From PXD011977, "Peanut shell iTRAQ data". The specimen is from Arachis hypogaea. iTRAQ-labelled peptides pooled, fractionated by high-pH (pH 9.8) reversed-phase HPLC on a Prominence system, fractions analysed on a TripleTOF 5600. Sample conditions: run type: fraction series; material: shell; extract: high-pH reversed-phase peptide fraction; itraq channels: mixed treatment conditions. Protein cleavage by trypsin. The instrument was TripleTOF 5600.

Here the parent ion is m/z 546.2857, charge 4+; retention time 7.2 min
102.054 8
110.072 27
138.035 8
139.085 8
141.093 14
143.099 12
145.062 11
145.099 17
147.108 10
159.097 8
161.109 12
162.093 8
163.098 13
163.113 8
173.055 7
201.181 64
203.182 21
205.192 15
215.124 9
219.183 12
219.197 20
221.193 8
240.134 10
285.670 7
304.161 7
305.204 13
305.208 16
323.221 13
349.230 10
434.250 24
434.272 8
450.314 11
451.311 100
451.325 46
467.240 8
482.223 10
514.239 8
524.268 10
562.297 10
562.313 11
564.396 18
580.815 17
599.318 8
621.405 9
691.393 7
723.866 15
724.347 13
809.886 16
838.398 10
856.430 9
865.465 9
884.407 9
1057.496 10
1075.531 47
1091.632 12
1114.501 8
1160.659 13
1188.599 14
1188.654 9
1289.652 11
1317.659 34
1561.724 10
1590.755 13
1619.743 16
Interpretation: (itraq8)-EQGGRENLEEN(deam)GIK(itraq8)
Est. probability: 80%
Alternatives: (itraq8)-EQGGRENLEENGIK(itraq8) at M+1, 10%
Deamidation and a 13C precursor both add about 1 Da.
Peak annotations for the leading candidate:
451.311  y1
564.396  y2
621.405  y3
865.465  y5
434.250  b1
562.313  b2
1075.531  b7
1188.654  b8
1317.659  b9
723.866  b10++
1561.724  b11
809.886  b12++
434.272  y1-NH3
1057.496  b7-H2O
1289.652  a9
102.054  E immonium
305.208  cleaved tag